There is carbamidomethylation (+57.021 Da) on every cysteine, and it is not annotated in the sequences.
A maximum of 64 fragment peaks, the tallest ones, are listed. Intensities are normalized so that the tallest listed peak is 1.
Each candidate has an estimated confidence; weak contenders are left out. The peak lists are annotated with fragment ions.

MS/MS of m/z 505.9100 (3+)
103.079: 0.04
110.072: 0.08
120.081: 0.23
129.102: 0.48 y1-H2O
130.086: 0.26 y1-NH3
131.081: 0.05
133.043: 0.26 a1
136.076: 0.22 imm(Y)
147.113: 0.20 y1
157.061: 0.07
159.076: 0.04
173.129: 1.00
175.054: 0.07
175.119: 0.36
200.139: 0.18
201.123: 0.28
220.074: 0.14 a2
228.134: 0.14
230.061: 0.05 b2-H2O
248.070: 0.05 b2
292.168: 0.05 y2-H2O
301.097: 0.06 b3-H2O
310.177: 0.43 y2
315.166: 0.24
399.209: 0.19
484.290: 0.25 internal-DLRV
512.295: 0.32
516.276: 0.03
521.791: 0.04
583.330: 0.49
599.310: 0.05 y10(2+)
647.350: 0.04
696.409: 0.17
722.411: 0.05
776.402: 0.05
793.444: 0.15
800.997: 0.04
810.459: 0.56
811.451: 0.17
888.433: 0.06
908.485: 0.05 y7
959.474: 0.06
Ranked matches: {"CSASTTDLRVDYK": "99%"}
Mods: only the fixed ones; Formula: C62H102N18O24S; Mass error: +3.1 ppm; Bond coverage: 5 of 12; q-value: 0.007; From protein: F-BAR domain only protein 2 (FCHO2, Q0JRZ9); Species: Homo sapiens; Precursor neutral mass: 1514.708 Da

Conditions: Species sampled: Homo sapiens. Sample conditions: run type: fraction series; material: kidney cortex biopsy, pooled; fraction: gel slice 08. Proteolysis was carried out with trypsin. Instrument used: Q Exactive HF.